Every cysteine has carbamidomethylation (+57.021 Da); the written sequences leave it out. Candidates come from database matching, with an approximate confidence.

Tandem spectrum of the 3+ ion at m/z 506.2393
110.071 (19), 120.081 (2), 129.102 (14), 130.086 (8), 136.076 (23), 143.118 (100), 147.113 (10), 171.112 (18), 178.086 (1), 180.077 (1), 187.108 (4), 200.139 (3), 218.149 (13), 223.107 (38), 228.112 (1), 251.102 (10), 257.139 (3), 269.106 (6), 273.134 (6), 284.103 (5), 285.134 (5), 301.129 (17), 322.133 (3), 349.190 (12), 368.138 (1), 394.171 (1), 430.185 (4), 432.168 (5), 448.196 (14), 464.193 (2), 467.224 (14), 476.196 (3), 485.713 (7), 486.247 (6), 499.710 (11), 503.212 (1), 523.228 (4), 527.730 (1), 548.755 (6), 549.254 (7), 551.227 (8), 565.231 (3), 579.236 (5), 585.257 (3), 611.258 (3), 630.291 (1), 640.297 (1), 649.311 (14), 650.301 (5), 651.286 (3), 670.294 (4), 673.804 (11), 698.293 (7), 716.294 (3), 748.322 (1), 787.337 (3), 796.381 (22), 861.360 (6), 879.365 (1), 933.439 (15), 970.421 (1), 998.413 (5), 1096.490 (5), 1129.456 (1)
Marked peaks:
147.113,y1 +K
218.149,y2 +A
349.190,y3 +M
486.247,y4 +H
649.311,y5 +Y
796.381,y6 +F
933.439,y7 +H
467.224,y7^2+
548.755,y8^2+ +Y
630.291,y9^2+ +Y
673.804,y10^2+ +S
171.112,b2 +AV
129.102,y1-18
130.086,y1-17
200.139,y2-18
143.118,a2
187.108,internal VS
223.107,internal SY-28
251.102,internal SY
257.139,internal HF-28
269.106,internal HM
273.134,internal YH-28
285.134,internal HF
301.129,internal YH
432.168,internal YHM
448.196,internal YHF
464.193,internal YYH
551.227,internal SYYH
579.236,internal FYHM
585.257,internal HFYH
611.258,internal YYHF
110.071,Imm-H
120.081,Imm-F
136.076,Imm-Y
549.254,y8^2+ isotope
Proposed peptides:
- AVSYYHFYHMAK: 0.99
PTMs: none
Calculated monoisotopic mass: 1515.6969 Da
Precursor mass error: -0.5 ppm
Matched intensity: 82%
Bonds covered: 10 of 11
Stretches of unproven order: A1-V2

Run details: Sample organism: Homo sapiens. MS/MS fragmentation: HCD.